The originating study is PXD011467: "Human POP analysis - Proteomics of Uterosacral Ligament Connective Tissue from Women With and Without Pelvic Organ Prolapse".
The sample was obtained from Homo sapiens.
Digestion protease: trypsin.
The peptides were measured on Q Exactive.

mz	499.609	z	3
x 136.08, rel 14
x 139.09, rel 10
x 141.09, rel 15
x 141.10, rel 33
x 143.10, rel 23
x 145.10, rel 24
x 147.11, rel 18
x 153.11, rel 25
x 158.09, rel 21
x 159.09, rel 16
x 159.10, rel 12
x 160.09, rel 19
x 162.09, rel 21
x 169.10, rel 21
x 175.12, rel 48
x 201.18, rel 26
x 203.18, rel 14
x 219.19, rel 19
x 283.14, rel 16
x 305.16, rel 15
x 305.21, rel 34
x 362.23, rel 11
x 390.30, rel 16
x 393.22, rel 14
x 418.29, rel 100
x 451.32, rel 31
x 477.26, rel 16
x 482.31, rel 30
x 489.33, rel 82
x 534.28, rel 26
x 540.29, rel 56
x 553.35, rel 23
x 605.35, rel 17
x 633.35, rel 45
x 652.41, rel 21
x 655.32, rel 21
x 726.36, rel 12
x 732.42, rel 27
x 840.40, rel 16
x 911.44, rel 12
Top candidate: (itraq8)-IAPANADFAFR [almost certain]
PTMs: an iTRAQ 8-plex tag on the N-terminus
Formula: C62[13C]7H105N18[15N]O18
Calculated monoisotopic mass: 1495.8090 Da
Backbone bonds with an ion: 9 of 10
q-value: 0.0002
Protein: Kallistatin (SERPINA4, P29622)
Residues: 51-61
Species: Homo sapiens
Precursor neutral mass: 1495.805 Da
Order taken from the database: A9-F10
Fragment assignments:
141.10: AP-28 internal
158.09: y1-17
169.10: AP internal
175.12: y1
283.14: PAN internal
305.16: y2-17
390.30: a1
393.22: y3
418.29: b1
489.33: b2
540.29: y4
655.32: y5
726.36: y6
840.40: y7
911.44: y8
Probably mixed in: (itraq8)-GDGVVLVAPPLR, 3+, precursor 499.64. Ions: b2 477.26, y4 482.31, b3 534.28, y5 553.35, b4 633.35, y6 652.41, b5 732.42